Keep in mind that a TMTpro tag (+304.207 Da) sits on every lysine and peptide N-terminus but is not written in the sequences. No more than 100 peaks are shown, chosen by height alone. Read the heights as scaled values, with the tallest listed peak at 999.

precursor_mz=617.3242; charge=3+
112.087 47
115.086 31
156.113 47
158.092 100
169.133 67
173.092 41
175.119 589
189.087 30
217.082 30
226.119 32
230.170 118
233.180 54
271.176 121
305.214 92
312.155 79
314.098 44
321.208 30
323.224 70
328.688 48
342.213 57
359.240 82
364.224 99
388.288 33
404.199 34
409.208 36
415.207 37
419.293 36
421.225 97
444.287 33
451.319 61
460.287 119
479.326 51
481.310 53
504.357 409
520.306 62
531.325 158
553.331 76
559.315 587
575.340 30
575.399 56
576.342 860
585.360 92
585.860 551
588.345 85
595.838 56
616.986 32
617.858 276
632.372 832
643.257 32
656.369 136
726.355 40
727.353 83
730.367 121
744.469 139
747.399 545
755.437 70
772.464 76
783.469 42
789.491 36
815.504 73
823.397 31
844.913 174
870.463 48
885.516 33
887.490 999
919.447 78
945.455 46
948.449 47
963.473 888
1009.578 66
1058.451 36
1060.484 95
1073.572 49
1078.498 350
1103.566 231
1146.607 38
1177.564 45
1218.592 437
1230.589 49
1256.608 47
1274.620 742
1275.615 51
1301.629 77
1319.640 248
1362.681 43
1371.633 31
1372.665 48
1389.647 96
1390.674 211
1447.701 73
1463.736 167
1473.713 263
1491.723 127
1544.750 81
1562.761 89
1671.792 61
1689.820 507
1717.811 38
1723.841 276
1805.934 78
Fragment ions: 112.087 (Imm-R-NH3), 158.092 (y1-NH3), 173.092 (internal-TA), 175.119 (y1), 189.087 (internal-DT-CO), 217.082 (internal-DT), 271.176 (y2-NH3), 305.214 (intact tag), 312.155 (internal-DPV), 328.688 (b3-NH3++), 342.213 (y3-NH3), 359.240 (y3), 460.287 (y4), 531.325 (y5), 559.315 (b2-NH3), 576.342 (b2), 632.372 (y6), 643.257 (internal-PVDTDD), 656.369 (b3-NH3), 730.367 (y7-NH3), 744.469 (a4), 747.399 (y7), 755.437 (b4-NH3), 772.464 (b4), 870.463 (b5-NH3), 887.490 (b5), 945.455 (y9-H2O), 963.473 (y9), 1060.484 (y10-H2O), 1078.498 (y10), 1103.566 (b7), 1177.564 (y11), 1218.592 (b8), 1256.608 (y12-H2O), 1274.620 (y12), 1275.615 (y12 13C), 1301.629 (b9-H2O), 1319.640 (b9), 1362.681 (a10), 1371.633 (y13-H2O), 1372.665 (b10-H2O), 1389.647 (y13), 1390.674 (b10), 1463.736 (a11), 1473.713 (b11-H2O), 1491.723 (b11), 1544.750 (b12-H2O), 1562.761 (b12)
Proposed peptides: {"RDPVDTDDTATALR": "99%"}
Formula: C70[13C]7H129N21[15N]2O29; Monoisotopic mass: 1848.9502 Da; Precursor error: +0.3 ppm; Intensity explained: 69%; Bonds covered: 12 of 13; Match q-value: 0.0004; Protein: Peroxisomal coenzyme A diphosphatase NUDT7 (Nudt7, Q99P30); Residues: 78-91; Order not shown by the fragments: T6-D7

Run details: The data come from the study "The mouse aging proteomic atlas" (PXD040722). Organism(s): Mus musculus. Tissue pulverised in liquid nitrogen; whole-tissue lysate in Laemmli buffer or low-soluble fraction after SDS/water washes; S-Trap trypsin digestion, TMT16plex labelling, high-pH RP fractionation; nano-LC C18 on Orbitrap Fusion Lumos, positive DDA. Experimental condition: strain: C57BL/6J; genotype: wild type; mixed in run: ages 6, 15, 24 and 30 months. The protease used was trypsin. For these measurements the instrument was Orbitrap Fusion Lumos.